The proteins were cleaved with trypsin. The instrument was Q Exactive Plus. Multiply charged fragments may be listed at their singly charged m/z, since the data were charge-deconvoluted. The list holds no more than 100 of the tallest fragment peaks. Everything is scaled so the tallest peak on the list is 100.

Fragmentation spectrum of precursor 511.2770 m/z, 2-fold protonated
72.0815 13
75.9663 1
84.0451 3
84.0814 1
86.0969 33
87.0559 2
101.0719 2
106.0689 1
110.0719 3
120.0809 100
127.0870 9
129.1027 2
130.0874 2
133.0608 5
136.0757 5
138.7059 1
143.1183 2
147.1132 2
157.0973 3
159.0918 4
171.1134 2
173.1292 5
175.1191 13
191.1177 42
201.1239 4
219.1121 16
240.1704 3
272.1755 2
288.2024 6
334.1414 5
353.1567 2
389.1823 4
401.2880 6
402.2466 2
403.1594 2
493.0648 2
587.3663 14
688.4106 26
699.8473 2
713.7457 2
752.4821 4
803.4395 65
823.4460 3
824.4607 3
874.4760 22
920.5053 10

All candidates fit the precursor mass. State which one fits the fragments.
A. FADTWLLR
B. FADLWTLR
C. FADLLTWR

Best fit: A
Count the b and y ions that match: 9 for A, 7 for B and 6 for C.

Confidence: confident
Fragment assignments: [(86.0969, "immonium L/I"), (120.0809, "immonium F"), (159.0918, "immonium W"), (175.1191, "y1"), (191.1177, "a2"), (219.1121, "b2"), (288.2024, "y2"), (334.1414, "b3"), (401.2880, "y3"), (403.1594, "internal DTW"), (587.3663, "y4"), (688.4106, "y5"), (803.4395, "y6"), (874.4760, "y7")]